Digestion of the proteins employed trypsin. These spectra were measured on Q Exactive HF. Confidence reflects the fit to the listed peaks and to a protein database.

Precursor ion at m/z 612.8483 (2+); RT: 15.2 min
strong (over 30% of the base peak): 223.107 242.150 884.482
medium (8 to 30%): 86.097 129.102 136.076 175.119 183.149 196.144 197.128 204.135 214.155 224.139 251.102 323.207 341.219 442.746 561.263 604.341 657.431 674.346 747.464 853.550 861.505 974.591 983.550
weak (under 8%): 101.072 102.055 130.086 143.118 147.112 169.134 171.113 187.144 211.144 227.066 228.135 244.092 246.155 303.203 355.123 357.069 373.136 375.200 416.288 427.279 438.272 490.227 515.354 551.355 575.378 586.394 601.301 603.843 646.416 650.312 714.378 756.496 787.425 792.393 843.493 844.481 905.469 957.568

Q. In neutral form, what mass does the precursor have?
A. First m/z − 1.00728, then × 2: 1223.682 Da.

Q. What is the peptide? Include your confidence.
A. QIVPIIADEAR
Confidence: almost certain

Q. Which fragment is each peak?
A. imm(L/I) 86.10, a(1) 101.07, imm(E) 102.06, int(VP-CO) 169.13, y(1) 175.12, int(PI-CO) 183.15, int(VP) 197.13, int(PI) 211.14, a(2) 214.16, b(2)-H2O 224.14, b(2) 242.15, y(2) 246.16, b(3)-H2O 323.21, b(3) 341.22, y(3) 375.20, b(4) 438.27, y(8)(2+) 442.75, y(4) 490.23, b(5) 551.36, y(5) 561.26, precursor-H2O(2+) 603.84, precursor-NH3(2+) 604.34, y(6) 674.35, y(7) 787.43, y(8) 884.48, y(9) 983.55

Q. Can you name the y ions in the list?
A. y1, y2, y3, y4, y5, y6, y7, y8 and y9.